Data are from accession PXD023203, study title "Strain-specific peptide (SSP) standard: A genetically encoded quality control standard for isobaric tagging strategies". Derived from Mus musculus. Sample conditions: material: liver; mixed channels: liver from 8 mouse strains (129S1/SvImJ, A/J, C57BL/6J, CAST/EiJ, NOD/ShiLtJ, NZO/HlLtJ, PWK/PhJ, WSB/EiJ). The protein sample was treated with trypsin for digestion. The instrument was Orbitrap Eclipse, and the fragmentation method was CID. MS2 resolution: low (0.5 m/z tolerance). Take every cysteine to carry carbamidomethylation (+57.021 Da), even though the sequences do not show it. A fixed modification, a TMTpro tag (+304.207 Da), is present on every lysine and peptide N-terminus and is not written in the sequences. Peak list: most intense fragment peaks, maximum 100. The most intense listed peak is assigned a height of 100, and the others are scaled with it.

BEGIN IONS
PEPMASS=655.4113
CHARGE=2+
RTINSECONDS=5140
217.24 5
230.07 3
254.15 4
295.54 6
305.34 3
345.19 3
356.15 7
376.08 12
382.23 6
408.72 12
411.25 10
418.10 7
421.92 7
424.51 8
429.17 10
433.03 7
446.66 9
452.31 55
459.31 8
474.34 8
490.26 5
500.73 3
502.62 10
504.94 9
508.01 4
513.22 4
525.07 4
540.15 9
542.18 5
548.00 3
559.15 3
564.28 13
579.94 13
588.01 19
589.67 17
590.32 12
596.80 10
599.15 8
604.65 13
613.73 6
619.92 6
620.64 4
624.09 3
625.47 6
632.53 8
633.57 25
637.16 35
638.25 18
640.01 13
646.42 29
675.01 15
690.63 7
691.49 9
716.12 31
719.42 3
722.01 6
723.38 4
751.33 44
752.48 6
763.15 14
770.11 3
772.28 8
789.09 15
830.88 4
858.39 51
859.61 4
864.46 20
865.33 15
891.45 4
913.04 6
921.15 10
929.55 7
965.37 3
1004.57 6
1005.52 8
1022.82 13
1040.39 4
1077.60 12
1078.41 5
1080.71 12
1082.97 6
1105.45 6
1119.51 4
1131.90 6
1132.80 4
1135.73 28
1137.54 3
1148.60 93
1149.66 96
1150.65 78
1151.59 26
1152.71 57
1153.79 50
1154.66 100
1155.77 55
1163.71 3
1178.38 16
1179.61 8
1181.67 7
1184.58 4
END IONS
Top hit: FSVLITGLR
Chance of being right: 98%
Modified residues: only the fixed ones | Molecular formula: C55[13C]7H105N13[15N]2O15 | Error: -0.7 ppm | Taxon: Mus musculus | Measured neutral mass: 1308.808 Da
Annotated peaks: {"345.19": "y3", "858.39": "y8", "452.31": "b1", "638.25": "b3", "751.33": "b4", "864.46": "b5", "1135.73": "b8", "429.17": "y4-NH3", "542.18": "y5-NH3", "1004.57": "b7-H2O", "723.38": "a4", "646.42": "p-H2O++", "752.48": "b4 M+1"}